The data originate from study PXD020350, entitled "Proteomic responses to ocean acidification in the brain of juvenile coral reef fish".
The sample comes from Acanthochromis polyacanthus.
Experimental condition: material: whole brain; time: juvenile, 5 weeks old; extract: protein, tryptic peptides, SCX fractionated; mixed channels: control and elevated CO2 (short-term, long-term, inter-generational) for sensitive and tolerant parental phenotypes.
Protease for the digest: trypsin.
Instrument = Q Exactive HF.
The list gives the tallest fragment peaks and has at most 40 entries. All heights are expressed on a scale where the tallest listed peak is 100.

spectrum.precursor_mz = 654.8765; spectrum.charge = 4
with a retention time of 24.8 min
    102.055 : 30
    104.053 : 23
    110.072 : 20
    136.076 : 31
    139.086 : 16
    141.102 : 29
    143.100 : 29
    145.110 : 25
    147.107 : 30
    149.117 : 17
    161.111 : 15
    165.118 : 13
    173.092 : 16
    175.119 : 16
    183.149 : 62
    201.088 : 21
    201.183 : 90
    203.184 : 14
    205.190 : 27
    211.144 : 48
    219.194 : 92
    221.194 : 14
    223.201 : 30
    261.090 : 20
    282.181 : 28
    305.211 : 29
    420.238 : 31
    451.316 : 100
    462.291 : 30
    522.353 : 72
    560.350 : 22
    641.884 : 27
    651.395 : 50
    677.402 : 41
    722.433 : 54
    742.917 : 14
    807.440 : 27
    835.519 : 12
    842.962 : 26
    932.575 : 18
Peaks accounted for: 102.055: imm E, 104.053: imm M, 136.076: imm Y, 173.092: internal EA-CO, 183.149: internal PL-CO, 201.088: internal EA, 211.144: internal PL, 261.090: internal ME, 282.181: internal APL, 305.211: cleaved tag, 420.238: b1, 451.316: y1, 462.291: b3^2, 522.353: y2, 560.350: b5^2, 641.884: b6^2, 651.395: y3, 677.402: b7^2, 722.433: y4, 742.917: b8^2, 807.440: b9^2, 835.519: y5, 842.962: b10^2, 932.575: y6
Candidates, best first: {"[iTRAQ8plex]-DAK[iTRAQ8plex]PVYAMEAPLAEAK[iTRAQ8plex]": "99%"}
Modified residues: an iTRAQ 8-plex tag on the N-terminus, an iTRAQ 8-plex tag on K3 and an iTRAQ 8-plex tag on K16; Molecular formula: C97[13C]21H194N27[15N]3O33S; Share of listed intensity explained: 64%; Backbone bonds with an ion: 13 of 15; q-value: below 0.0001; Protein match: Alanine--tRNA ligase (AARS, A0A3Q1FTP4); Location: 662-677; Neutral mass: 2615.477 Da; Residues the ladder does not order: A2-K3, P4-V5